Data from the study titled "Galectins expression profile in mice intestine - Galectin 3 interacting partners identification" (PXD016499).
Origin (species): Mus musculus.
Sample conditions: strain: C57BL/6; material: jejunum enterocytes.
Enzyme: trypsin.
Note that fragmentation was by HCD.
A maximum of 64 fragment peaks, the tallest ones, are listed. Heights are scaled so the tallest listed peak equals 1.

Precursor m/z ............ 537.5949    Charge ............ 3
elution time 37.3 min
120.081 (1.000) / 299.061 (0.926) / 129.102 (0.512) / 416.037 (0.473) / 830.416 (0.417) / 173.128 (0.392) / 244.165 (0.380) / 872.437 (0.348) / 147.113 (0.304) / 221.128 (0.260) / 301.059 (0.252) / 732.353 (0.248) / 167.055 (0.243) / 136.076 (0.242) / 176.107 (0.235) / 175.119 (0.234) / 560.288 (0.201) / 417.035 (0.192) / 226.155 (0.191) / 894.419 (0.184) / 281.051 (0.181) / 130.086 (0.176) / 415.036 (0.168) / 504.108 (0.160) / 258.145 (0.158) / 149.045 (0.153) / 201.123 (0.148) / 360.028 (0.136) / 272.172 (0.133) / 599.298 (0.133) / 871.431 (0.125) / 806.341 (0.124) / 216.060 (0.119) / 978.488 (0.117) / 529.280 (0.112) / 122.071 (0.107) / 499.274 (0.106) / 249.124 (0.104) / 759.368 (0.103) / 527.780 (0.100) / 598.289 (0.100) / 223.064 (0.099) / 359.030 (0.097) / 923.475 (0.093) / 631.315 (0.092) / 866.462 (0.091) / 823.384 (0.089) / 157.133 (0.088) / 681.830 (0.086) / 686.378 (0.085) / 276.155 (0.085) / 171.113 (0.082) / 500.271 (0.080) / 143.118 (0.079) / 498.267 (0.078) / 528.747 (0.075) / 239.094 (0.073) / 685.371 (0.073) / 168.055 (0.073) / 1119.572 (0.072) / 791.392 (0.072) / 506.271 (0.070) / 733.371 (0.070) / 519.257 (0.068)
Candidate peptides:
  FTENPKAGDEFVEK - 99%
Modifications: none
Calculated monoisotopic mass: 1609.7624 Da
Organism: Mus musculus
Precursor neutral mass: 1609.763 Da
Residues the ladder does not order: E3-N4, P5-K6, G8-V12
Annotation: 147.113 (y1) | 276.155 (y2) | 823.384 (y7) | 894.419 (y8) | 1119.572 (y10) | 560.288 (y10^2+) | 681.830 (y12^2+) | 732.353 (y13^2+) | 249.124 (b2) | 129.102 (y1-H2O) | 130.086 (y1-NH3) | 258.145 (y2-H2O) | 221.128 (a2) | 120.081 (imm(F))